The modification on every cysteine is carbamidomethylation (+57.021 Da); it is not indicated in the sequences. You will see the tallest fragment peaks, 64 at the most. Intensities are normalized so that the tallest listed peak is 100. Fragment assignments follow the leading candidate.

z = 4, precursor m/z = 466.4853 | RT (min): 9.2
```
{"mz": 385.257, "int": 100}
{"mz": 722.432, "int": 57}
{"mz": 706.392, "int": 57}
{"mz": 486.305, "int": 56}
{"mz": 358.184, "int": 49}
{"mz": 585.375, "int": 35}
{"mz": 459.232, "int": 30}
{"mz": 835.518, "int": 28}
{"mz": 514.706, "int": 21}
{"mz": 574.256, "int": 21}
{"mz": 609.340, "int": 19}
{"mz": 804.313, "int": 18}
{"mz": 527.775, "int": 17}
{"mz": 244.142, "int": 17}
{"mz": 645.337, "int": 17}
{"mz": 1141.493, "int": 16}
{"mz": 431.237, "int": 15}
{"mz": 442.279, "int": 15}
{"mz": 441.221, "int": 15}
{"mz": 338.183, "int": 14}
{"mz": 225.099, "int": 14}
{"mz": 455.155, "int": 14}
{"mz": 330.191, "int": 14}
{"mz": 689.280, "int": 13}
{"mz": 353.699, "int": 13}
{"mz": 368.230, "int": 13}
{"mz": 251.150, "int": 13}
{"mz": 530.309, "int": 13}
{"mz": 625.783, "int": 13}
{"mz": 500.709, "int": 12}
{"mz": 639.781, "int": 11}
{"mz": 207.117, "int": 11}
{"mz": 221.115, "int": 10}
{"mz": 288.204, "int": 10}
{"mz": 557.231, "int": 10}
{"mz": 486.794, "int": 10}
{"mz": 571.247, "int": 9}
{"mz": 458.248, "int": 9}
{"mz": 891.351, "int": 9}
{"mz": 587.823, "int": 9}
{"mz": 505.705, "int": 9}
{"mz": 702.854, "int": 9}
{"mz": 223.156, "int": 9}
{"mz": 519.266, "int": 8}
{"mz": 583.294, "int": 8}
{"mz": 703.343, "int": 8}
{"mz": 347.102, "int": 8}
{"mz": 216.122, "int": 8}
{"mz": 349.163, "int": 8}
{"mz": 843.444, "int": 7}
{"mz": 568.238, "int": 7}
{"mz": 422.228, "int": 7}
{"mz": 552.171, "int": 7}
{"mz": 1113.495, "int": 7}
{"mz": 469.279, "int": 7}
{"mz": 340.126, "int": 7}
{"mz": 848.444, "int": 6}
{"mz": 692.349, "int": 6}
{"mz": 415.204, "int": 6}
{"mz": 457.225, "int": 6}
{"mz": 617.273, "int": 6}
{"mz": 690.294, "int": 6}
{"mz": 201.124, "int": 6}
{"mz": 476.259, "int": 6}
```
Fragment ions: 288.20 = y2 | 385.26 = y3 | 486.31 = y4 | 585.38 = y5 | 722.43 = y6 | 835.52 = y7 | 486.79 = y8^2 | 530.31 = y9^2 | 587.82 = y10^2 | 645.34 = y11^2 | 702.85 = y12^2 | 244.14 = b2 | 358.18 = b3 | 459.23 = b4 | 574.26 = b5 | 689.28 = b6 | 804.31 = b7 | 891.35 = b8 | 514.71 = b9^2 | 1141.49 = b10 | 571.25 = b10^2 | 639.78 = b11^2 | 368.23 = y3-17 | 469.28 = y4-17 | 441.22 = b4-18 | 221.12 = b4-18^2 | 557.23 = b5-17 | 505.71 = b9-18^2 | 330.19 = a3 | 431.24 = a4 | 1113.50 = a10 | 201.12 = VT internal | 223.16 = HL-28 internal | 225.10 = SH internal | 251.15 = HL internal | 338.18 = SHL internal | 340.13 = DSH internal | 455.16 = DDSH internal
Leading candidate: RSNTDDDSHLHVTPIR
P(correct): 99%
Calculated mass: 1861.9031 Da
Explained intensity: 72%
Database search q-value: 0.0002
Protein match: EGF-like domain-containing protein (LOC113523011, A0A6J3C0D9)
Precursor neutral mass: 1861.912 Da
Residues whose order the peaks leave open: R1-S2, I15-R16

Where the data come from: The sample originates from Galleria mellonella. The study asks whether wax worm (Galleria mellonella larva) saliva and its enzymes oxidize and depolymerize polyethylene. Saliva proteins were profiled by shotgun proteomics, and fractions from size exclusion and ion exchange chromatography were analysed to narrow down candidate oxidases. Sample details: material: saliva; time: larva; medium: beeswax. Enzymatic digestion was performed using trypsin. Measured on Q Exactive HF.